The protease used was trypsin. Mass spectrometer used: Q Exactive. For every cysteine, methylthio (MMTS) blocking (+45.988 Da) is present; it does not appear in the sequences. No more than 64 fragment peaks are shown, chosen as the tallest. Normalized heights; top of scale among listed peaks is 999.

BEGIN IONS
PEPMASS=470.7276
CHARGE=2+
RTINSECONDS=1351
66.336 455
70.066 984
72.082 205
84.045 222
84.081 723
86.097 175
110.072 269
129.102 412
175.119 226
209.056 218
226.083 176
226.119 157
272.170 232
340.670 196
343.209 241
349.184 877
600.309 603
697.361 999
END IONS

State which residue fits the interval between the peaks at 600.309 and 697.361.
It works out to 97.052, which fits proline (P) (residue mass 97.053).

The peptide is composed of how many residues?
Length: 8 residues.

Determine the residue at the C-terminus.
The residue is arginine (R).

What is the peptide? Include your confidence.
  ENPQEAPR (99%)

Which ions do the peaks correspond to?
m/z 70.066: imm. P
m/z 84.045: imm. E-H2O
m/z 175.119: y1
m/z 226.083: b2-H2O
m/z 226.119: internal PQ
m/z 272.170: y2
m/z 340.670: y6-NH3^2
m/z 343.209: y3
m/z 349.184: y6^2
m/z 600.309: y5
m/z 697.361: y6